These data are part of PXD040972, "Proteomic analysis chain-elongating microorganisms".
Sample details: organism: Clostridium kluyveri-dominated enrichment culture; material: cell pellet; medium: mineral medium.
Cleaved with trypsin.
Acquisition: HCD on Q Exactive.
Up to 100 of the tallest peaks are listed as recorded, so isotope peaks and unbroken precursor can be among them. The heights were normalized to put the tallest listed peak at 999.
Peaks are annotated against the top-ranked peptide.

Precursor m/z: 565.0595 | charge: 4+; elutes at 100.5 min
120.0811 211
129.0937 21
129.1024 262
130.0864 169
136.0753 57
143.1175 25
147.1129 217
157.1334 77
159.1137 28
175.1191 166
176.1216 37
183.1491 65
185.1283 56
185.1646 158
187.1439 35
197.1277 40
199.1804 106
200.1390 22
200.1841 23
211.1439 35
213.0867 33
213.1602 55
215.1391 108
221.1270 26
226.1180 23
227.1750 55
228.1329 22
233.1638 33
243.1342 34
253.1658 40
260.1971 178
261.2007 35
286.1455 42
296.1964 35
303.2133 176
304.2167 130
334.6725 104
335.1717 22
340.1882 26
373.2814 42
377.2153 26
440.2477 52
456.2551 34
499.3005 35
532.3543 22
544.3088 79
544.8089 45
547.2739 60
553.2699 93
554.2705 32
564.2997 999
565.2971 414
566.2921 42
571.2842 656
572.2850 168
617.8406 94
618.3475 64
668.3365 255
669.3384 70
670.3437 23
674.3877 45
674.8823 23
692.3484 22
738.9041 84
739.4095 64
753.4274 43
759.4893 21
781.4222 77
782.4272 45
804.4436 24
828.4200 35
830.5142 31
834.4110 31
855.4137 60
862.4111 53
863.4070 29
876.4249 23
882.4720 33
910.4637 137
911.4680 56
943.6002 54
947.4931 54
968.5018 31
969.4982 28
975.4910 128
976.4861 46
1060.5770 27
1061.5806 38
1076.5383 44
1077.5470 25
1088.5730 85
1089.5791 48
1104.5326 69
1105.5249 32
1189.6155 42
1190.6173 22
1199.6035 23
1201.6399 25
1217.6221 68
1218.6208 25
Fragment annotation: Imm-F (120.0811), y(1)-H2O (129.1024), y(1)-NH3 (130.0864), y(1) (147.1129), internal PL-CO (183.1491), internal VI-CO (185.1646), y(3) 2+ (187.1439), internal IL-CO (199.1804), internal IL-CO isotope (200.1841), internal PL (211.1439), internal DP (213.0867), internal VI (213.1602), internal LE-CO (215.1391), internal IL (227.1750), internal LE (243.1342), b(2)-NH3 (253.1658), y(2) (260.1971), y(2) isotope (261.2007), b(5) 2+ (286.1455), b(6) 2+ (334.6725), b(6) 2+ isotope (335.1717), internal PLE (340.1882), y(3) (373.2814), b(4) (456.2551), y(10) 2+ (544.3088), y(10) 2+ isotope (544.8089), b(5)-H2O (553.2699), b(5)-H2O isotope (554.2705), b(5) (571.2842), b(5) isotope (572.2850), y(11) 2+ (617.8406), y(11) 2+ isotope (618.3475), b(6) (668.3365), b(6) isotope (669.3384), b(6) 2nd isotope (670.3437), y(12) 2+ (674.3877), y(13) 2+ (738.9041), y(13) 2+ isotope (739.4095), a(7) (753.4274), b(7) (781.4222), b(7) isotope (782.4272), a(8) (882.4720), b(8) (910.4637), b(8) isotope (911.4680)
Proposed sequence: IREGDPLEIFTDREGGVILK - 99%
Modifications: none
Formula: C100H165N27O32
Mass error: -1.1 ppm
Intensity explained: 52%
Bond coverage: 10 of 19
Order not shown by the fragments: I1-G4, T11-V17